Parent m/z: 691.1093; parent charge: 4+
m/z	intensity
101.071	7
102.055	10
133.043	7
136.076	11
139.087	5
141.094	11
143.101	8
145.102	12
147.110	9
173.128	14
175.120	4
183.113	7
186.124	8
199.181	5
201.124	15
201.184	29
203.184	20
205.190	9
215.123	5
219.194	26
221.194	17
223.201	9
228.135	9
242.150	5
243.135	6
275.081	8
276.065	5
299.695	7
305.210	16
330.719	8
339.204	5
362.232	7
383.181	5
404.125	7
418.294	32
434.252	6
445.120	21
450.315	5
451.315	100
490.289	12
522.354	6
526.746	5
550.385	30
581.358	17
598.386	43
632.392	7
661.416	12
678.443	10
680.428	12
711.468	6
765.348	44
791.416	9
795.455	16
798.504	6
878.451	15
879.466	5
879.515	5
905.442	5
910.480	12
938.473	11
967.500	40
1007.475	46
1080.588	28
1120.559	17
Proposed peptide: [iTRAQ8plex]-GQC[Carbamidomethyl]DLELINVC[Carbamidomethyl]NENSLFK[iTRAQ8plex] [very strong, 99%]
Modifications: an iTRAQ 8-plex tag on the N-terminus, carbamidomethylation on C3, carbamidomethylation on C11 and an iTRAQ 8-plex tag on K18 | Formula: C104[13C]14H193N31[15N]2O38S2 | Calculated monoisotopic mass: 2760.4036 Da | Explained intensity: 38% | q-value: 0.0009 | Residues whose order the peaks leave open: C3-D4, L5-E6, I8-N14
Explained peaks:
Imm-Q: 101.07
Imm-E: 102.06
Imm-C(cam): 133.04
y2^2+: 299.70
whole tag: 305.21
b1: 362.23
internal-QC[Carbamidomethyl]D: 404.13
y1: 451.32
b2: 490.29
y2-NH3: 581.36
y2: 598.39
y3: 711.47
b4: 765.35
y4: 798.50
b6: 1007.48
b7: 1120.56

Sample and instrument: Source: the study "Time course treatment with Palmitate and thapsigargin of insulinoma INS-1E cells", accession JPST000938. This one is from Rattus rattus. Experimental condition: material: INS-1E insulinoma cells; strain: INS-1E. Proteolysis: trypsin. Spectra from LTQ Orbitrap Velos, fragmentation method HCD.